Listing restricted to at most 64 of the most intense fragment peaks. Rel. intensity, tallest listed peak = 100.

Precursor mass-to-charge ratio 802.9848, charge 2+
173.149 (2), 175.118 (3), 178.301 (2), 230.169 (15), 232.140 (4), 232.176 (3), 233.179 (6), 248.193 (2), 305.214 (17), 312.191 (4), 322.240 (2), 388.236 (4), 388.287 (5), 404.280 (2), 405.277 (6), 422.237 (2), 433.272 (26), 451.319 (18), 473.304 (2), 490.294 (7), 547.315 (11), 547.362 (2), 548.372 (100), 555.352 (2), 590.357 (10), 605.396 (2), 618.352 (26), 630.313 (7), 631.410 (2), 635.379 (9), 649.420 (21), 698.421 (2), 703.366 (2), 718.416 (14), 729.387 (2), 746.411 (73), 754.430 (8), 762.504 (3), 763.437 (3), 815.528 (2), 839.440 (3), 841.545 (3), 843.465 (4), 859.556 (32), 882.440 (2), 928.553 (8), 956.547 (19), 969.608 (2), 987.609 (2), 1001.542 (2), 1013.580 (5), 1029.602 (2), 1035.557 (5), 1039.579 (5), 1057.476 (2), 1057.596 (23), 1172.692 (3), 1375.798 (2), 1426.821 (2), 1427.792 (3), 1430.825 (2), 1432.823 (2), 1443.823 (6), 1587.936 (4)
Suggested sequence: (tmtpro)-QGGAQPLTPK(tmtpro), 99%
Calculated mass: 1603.9543 Da
Explained intensity: 77%
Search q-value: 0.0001
Precursor neutral mass: 1603.955 Da
Residues whose order the peaks leave open: none
Annotation: 305.214 is intact tag, 312.191 is int. PLT, 405.277 is a_1, 433.272 is b_1, 451.319 is y_1, 490.294 is b_2, 547.315 is b_3, 548.372 is y_2, 590.357 is a_4, 618.352 is b_4, 631.410 is y_3-H2O, 649.420 is y_3, 718.416 is a_5, 729.387 is b_5-NH3, 746.411 is b_5, 762.504 is y_4, 841.545 is y_5-H2O, 843.465 is b_6, 859.556 is y_5, 928.553 is a_7, 956.547 is b_7, 969.608 is y_6-H2O, 987.609 is y_6, 1029.602 is a_8, 1039.579 is b_8-H2O, 1057.596 is b_8, 1172.692 is y_9

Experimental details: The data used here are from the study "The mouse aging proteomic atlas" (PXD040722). Derived from Mus musculus. Sample conditions: strain: C57BL/6J; genotype: wild type; mixed in run: ages 6, 15, 24 and 30 months. The protease here was trypsin. Source instrument: Orbitrap Fusion Lumos.